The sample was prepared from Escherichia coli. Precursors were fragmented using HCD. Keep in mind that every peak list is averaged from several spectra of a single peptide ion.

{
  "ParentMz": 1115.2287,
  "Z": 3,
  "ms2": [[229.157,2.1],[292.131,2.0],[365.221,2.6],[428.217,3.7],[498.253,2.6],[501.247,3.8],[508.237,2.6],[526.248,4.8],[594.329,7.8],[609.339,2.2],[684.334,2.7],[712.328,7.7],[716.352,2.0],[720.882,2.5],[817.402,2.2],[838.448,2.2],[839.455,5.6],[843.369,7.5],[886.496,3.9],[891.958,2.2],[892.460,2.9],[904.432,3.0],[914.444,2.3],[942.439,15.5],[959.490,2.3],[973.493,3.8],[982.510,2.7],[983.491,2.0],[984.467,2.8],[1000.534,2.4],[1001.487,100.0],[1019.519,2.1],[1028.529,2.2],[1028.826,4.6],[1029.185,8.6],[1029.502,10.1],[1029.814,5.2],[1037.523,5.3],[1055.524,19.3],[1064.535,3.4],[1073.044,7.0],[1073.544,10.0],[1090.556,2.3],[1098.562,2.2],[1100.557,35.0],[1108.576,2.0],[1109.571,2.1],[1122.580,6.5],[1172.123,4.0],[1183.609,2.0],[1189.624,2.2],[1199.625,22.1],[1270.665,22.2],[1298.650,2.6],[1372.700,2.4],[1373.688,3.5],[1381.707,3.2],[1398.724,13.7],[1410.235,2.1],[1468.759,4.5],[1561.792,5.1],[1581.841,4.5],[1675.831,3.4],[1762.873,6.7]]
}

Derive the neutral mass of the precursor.
3342.664 Da, calculated as (m/z − 1.00728) × 3.

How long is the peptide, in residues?
30 residues.

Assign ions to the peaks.
y6 at 716.352, y7 at 817.402, y8 at 904.432, y9 at 1001.487, y9^2+ at 501.247, y10 at 1100.557, y11 at 1199.625, y12 at 1270.665, y13 at 1398.724, y14 at 1561.792, y15 at 1675.831, y16 at 1762.873, b5 at 526.248, b6 at 712.328, b7 at 843.369, b8 at 942.439, b9 at 1055.524, b11 at 1298.650, b13 at 1468.759, b14 at 1581.841, b16^2+ at 891.958, b17^2+ at 973.493, b18^2+ at 1037.523, b19^2+ at 1073.044, b20^2+ at 1122.580, b21^2+ at 1172.123, y9-NH3 at 984.467, y13-NH3 at 1381.707, b5-H2O at 508.237, b19-NH3^2+ at 1064.535, a5 at 498.253, a6 at 684.334, a8 at 914.444, precursor-NH3^3+ at 1109.571, internal YQ at 292.131, b16^2+ isotope at 892.460, b19^2+ isotope at 1073.544

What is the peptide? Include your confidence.
GMLSHWMVIKDGIISNYQAVVPSTWNSGPR
Chance of being right: 99%
Alternative assignments: nothing close

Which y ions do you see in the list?
y6, y7, y8, y9, y10, y11, y12, y13, y14, y15 and y16.